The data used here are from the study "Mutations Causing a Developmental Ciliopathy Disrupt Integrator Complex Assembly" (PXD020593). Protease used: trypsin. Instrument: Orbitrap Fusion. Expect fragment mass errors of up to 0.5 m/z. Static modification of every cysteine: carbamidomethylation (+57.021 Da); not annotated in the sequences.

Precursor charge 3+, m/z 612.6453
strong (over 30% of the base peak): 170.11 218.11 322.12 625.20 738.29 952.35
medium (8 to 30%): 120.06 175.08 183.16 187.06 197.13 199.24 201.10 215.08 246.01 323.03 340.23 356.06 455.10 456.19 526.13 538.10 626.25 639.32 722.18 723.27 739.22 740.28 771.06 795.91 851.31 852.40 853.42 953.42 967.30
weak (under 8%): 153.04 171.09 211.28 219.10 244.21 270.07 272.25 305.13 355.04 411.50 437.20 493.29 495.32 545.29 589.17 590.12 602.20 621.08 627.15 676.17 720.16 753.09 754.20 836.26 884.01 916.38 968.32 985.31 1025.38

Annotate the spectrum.
175.08 [y1 +R]; 322.12 [y2 +F]; 437.20 [y3 +D]; 538.10 [y4 +T]; 625.20 [y5 +S]; 738.29 [y6 +I]; 851.31 [y7 +L]; 952.35 [y8 +T]; 795.91 [y14(2+)]; 246.01 [b2 +NM]; 985.31 [b9]; 493.29 [b9(2+)]; 305.13 [y2-NH3]; 754.20 [b7-NH3]; 218.11 [a2]; 120.06 [immonium F]; 739.22 [y6+i]; 852.40 [y7+i]; 953.42 [y8+i]

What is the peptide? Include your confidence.
#1 NMPLEDAITLISTDFR (secure)

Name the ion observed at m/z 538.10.
m/z 538.10 is labelled y4, which refers to the last 4 residues (TDFR), charge 1+.

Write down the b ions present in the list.
b2 and b9.